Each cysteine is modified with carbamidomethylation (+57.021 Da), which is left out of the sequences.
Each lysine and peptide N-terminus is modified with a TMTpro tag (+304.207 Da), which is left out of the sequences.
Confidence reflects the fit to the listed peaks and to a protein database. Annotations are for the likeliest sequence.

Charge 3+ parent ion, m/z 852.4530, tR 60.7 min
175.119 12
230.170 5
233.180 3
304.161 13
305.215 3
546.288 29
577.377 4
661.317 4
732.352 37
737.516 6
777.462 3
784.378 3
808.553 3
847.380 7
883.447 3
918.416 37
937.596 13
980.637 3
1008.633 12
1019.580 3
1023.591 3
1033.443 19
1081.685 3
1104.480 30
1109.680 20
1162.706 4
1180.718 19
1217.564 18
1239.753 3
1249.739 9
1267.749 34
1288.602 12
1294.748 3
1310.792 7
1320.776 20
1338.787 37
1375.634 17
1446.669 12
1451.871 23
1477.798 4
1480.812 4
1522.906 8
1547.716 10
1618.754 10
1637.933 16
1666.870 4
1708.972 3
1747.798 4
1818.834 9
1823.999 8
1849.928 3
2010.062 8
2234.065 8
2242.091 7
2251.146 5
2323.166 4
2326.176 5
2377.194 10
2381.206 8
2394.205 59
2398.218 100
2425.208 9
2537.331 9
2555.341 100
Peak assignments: 175.119 is y1+ +R, 304.161 is y2+ +E, 546.288 is y4+ +LE, 661.317 is y5+ +D, 732.352 is y6+ +A, 847.380 is y7+ +D, 918.416 is y8+ +A, 1033.443 is y9+ +D, 1104.480 is y10+ +A, 1217.564 is y11+ +L, 1288.602 is y12+ +A, 1375.634 is y13+ +S, 1446.669 is y14+ +A, 1547.716 is y15+ +T, 1618.754 is y16+ +A, 1747.798 is y17+ +E, 1818.834 is y18+ +A, 737.516 is b1+ +K, 808.553 is b2+ +A, 937.596 is b3+ +E, 1008.633 is b4+ +A, 1109.680 is b5+ +T, 1180.718 is b6+ +A, 1267.749 is b7+ +S, 1338.787 is b8+ +A, 1451.871 is b9+ +L, 1522.906 is b10+ +A, 1637.933 is b11+ +D, 1708.972 is b12+ +A, 1823.999 is b13+ +D, 2010.062 is b15+ +AD, 1162.706 is b6-H2O+, 1249.739 is b7-H2O+, 1320.776 is b8-H2O+, 980.637 is a4+, 1081.685 is a5+, 1239.753 is a7+, 1310.792 is a8+, 2555.341 is precursor+, 305.215 is cleaved tag
Putative peptide: KAEATASALADADADLEER, 99%
Formula: C95[13C]14H181N25[15N]4O40
Calculated mass: 2554.3372 Da
Intensity explained: 71%
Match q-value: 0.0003
Source protein: Charged multivesicular body protein 2A (Chmp2a, A0A8I5ZY10)
Protein positions: 222-240
Species: Rattus norvegicus
Neutral mass: 2554.337 Da
Order taken from the database: L16-E17

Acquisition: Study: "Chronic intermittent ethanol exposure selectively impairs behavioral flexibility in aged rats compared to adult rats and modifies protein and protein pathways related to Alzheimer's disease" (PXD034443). The biological source of the sample is Rattus norvegicus. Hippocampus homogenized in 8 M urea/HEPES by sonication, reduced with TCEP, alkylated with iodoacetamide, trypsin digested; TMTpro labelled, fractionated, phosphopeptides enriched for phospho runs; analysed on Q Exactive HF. Protein cleavage by trypsin. Acquisition instrument: Q Exactive HF.